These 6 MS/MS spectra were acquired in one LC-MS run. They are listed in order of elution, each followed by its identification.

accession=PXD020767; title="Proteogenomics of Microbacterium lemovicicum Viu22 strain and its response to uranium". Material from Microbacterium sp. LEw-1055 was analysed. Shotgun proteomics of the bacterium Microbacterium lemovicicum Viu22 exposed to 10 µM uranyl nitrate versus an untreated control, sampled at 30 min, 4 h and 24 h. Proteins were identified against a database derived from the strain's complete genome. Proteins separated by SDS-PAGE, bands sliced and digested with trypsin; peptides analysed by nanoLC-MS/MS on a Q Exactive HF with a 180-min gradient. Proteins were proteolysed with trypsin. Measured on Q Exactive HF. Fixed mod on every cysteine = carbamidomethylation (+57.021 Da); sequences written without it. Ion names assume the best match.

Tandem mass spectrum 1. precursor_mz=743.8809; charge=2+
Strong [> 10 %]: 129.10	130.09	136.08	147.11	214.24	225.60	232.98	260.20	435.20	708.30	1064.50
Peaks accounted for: 147.11 (y1), 260.20 (y2), 435.20 (b3), 708.30 (b6), 1064.50 (b9), 129.10 (y1-H2O), 130.09 (y1-NH3), 136.08 (imm. Y)
Shortlist:
#1 RYDTGDKLDYIK | 90%
Mods: none
Calculated monoisotopic mass: 1485.7464 Da
Bonds covered: 5 of 11
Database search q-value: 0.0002

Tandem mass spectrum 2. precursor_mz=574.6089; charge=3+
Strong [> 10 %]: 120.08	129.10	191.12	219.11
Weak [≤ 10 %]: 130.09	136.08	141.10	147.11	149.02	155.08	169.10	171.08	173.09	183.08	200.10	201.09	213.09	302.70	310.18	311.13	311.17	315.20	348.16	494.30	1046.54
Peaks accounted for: 147.11 (y1), 310.18 (y2), 494.30 (y4), 1046.54 (y9), 219.11 (b2), 348.16 (b3), 129.10 (y1-H2O), 130.09 (y1-NH3), 191.12 (a2), 155.08 (TA-H2O internal), 173.09 (TA internal), 183.08 (AE-H2O internal), 200.10 (AQ internal), 201.09 (AE internal), 120.08 (imm. F), 136.08 (imm. Y)
Shortlist:
#1 FAEAQETADQHAIYK | 90%
Mods: none
Calculated monoisotopic mass: 1720.8057 Da
Bonds covered: 6 of 14
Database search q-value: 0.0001

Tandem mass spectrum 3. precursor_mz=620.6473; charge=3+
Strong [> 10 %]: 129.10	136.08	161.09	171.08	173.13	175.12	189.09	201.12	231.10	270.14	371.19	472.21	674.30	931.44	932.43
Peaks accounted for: 175.12 (y1), 472.21 (y3), 931.44 (y8), 189.09 (b2), 171.08 (b2-H2O), 270.14 (b3-H2O), 371.19 (b4-H2O), 161.09 (a2), 173.13 (TV-CO internal), 201.12 (TV internal)
Shortlist:
#1 STVTVGVDGIGSLTTHCR | 90%
Mods: only the fixed ones
Calculated monoisotopic mass: 1858.9207 Da
Bonds covered: 4 of 17
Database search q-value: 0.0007

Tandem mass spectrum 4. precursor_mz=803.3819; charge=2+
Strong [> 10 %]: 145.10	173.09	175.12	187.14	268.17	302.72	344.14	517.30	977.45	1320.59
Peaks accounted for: 175.12 (y1), 517.30 (y5), 977.45 (y9), 1320.59 (y12), 173.09 (b2), 268.17 (b3-H2O), 145.10 (a2), 344.14 (LDD internal)
Shortlist:
#1 ATLDDITDEDAASIR | 90%
Mods: none
Calculated monoisotopic mass: 1604.7530 Da
Bonds covered: 5 of 14
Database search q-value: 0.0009

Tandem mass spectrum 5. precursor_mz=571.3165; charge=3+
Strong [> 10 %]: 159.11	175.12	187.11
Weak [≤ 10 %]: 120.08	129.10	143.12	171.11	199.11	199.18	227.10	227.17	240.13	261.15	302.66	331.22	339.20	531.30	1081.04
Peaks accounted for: 175.12 (y1), 331.22 (y2), 531.30 (y4), 187.11 (b2), 339.20 (b4-H2O), 159.11 (a2), 143.12 (IG-CO internal), 171.11 (IG internal), 199.11 (PE-CO internal), 227.10 (PE internal)
Shortlist:
#1 SVIGLPEGTVLDAERR | 90%
Mods: none
Calculated monoisotopic mass: 1710.9264 Da
Bonds covered: 4 of 15
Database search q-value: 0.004

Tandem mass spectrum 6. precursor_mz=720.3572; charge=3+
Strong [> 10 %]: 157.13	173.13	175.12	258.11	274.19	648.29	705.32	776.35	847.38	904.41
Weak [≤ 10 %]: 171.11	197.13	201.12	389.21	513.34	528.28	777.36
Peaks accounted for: 175.12 (y1), 274.19 (y2), 389.21 (y3), 648.29 (y6), 705.32 (y7), 776.35 (y8), 847.38 (y9), 904.41 (y10), 258.11 (b3), 171.11 (GI internal), 173.13 (IS-CO internal), 201.12 (IS internal)
Shortlist:
#1 AADAGGISLVAESIGAAGSGDDVR | 90%
Mods: none
Calculated monoisotopic mass: 2158.0502 Da
Bonds covered: 9 of 23
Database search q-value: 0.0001